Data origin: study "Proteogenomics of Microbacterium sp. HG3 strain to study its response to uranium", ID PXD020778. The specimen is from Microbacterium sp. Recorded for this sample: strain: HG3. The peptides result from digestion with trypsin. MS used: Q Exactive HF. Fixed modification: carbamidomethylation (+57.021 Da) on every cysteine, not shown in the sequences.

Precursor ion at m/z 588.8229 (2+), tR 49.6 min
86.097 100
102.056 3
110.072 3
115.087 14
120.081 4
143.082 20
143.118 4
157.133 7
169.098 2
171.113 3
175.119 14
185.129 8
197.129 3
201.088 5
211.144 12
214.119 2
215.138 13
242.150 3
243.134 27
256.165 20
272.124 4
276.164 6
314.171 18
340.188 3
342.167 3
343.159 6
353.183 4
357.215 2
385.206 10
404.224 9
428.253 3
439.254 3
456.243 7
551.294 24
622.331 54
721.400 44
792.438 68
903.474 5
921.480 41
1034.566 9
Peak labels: 175.12: y1, 276.16: y2, 404.22: y3, 551.29: y4, 622.33: y5, 721.40: y6, 792.44: y7, 921.48: y8, 1034.57: y9, 143.08: b2, 256.17: b3, 385.21: b4, 456.24: b5, 903.47: y8-H2O, 115.09: a2, 357.22: a4, 428.25: a5, 143.12: internal-AV-CO, 157.13: internal-AL-CO, 171.11: internal-AV, 185.13: internal-AL, 201.09: internal-EA, 215.14: internal-LE-CO, 242.15: internal-AVA, 243.13: internal-LE, 314.17: internal-ALE, 86.10: L/I immonium, 102.06: E immonium, 120.08: F immonium
ID: AALEAVAFQTR
Conf.: firm
Mass error: +1.2 ppm
Matched intensity: 92%
Cleavages seen: 9 of 10
Source protein: Glycerol kinase GlpK (glpK, A0ACD4B1M4)
Residues: 381-391
Observed mass: 1175.631 Da